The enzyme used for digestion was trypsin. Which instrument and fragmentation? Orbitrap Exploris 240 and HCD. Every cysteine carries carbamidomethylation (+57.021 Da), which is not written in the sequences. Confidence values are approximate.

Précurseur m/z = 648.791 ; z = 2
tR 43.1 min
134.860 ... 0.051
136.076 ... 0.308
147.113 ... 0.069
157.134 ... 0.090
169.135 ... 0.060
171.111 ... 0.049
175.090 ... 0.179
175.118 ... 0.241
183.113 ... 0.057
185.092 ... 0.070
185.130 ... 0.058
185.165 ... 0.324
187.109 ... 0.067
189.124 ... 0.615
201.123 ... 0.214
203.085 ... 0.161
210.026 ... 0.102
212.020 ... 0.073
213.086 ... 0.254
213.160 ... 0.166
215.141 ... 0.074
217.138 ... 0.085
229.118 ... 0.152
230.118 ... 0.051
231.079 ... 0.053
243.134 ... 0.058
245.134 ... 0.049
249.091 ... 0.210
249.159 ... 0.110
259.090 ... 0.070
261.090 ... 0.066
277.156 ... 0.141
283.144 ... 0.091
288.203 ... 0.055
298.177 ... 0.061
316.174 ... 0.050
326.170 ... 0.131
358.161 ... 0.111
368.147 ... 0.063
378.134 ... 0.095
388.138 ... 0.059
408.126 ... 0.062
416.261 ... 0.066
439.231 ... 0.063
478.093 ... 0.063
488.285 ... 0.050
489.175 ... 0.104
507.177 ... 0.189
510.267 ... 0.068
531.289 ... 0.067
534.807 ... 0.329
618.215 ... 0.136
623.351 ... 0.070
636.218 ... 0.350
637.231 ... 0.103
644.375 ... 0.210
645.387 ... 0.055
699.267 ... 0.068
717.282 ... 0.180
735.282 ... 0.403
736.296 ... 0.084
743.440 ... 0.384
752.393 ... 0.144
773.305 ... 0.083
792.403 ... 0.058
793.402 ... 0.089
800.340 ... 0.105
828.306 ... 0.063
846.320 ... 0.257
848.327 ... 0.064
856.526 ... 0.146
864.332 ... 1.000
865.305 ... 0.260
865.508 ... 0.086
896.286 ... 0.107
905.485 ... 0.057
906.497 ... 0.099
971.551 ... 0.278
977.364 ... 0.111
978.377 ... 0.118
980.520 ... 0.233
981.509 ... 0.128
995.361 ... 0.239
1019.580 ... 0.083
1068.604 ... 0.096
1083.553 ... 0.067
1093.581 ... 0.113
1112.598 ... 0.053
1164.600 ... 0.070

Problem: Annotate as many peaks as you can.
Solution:
ion	m/z
y2+	189.124
b2+	249.091
b3+	378.134
b4+	507.177
b5+	636.218
b6+	735.282
b7+	864.332
y2-H2O+	171.111
b2-CH4SO+	185.092
b2-H2O+	231.079
b5-H2O+	618.215
b6-H2O+	717.282
b7-H2O+	846.320
b8-H2O+	977.364
EEV internal	358.161
EEE internal	388.138

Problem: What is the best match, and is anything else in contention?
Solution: {"M[+15.9949]TEEEVEMLVA": "confident, 99%"}

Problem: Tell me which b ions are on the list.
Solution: b2, b3, b4, b5, b6 and b7.

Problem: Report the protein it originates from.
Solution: Myosin light polypeptide 6 (MYL6, P60660), residues 120 to 130.

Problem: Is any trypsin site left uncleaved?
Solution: Count: 0.

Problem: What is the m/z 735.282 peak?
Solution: m/z 735.282 is labelled b6+, which refers to the first 6 residues (MTEEEV), charge 1+.